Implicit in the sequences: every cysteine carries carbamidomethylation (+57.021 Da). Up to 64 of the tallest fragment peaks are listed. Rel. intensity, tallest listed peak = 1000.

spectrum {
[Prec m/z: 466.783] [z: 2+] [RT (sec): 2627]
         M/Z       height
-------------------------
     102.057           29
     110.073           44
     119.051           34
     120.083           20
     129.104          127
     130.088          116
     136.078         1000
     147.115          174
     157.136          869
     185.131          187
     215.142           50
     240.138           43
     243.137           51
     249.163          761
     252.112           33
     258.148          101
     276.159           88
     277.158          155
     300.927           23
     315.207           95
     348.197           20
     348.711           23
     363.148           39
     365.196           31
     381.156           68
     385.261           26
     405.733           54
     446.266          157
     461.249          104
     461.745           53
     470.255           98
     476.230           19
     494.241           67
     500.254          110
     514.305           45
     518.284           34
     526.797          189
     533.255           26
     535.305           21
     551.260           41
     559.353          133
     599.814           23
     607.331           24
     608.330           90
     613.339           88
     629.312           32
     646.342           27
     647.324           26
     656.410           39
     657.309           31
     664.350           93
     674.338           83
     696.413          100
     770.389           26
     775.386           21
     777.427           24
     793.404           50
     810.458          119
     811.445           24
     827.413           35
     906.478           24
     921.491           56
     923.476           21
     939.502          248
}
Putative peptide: YLIEVPAK, probability 75%
Annotated peaks: y1-NH3 at 130.088, Imm-Y at 136.078, y1 at 147.115, a2 at 249.163, b2 at 277.158, y3 at 315.207, y6 at 656.410

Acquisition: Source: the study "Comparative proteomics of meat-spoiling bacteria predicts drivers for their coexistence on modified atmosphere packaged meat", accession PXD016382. Sample conditions: material: bacterial cells; medium: meat simulation medium; time: exponential growth phase. Protein cleavage by trypsin. Tandem mass spectra were obtained on Q Exactive HF-X by means of HCD fragmentation.